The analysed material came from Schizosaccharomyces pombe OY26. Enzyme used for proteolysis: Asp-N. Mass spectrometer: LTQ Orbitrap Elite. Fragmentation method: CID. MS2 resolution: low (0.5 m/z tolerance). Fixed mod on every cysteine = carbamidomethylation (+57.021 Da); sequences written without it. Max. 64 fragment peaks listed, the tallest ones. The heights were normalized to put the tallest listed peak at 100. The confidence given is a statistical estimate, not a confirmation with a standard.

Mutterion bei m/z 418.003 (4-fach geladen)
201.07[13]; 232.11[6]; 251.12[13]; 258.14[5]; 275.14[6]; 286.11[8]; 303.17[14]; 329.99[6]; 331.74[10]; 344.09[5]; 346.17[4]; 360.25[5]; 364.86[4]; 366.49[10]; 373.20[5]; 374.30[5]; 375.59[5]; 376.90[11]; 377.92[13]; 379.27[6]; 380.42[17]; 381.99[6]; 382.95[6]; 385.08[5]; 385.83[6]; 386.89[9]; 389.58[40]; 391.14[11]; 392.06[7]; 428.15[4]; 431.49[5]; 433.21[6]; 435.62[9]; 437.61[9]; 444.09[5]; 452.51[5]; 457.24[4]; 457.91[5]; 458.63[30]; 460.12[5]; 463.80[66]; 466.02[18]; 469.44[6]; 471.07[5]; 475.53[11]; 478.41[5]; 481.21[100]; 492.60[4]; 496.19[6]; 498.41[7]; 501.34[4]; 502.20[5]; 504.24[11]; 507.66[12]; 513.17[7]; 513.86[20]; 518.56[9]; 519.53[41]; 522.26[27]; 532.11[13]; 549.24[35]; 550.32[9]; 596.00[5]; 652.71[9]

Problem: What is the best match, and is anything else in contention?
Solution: DIHLKKRGLNKSFI
Match confidence: 0.95

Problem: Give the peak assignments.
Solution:
| m/z | ion |
|---|---|
| 389.58 | y(7)++ |
| 532.11 | y(9)++ |
| 481.21 | y(12)+++ |
| 466.02 | b(8)-H2O++ |
| 201.07 | a(2) |
| 435.62 | y(11)+++ or b(11)+++ |
| 652.71 | y(11)++ or b(11)++ |

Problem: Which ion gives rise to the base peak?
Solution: Ion y(12)+++ is the peak at m/z 481.21: the last 12 residues (HLKKRGLNKSFI), charge 3+.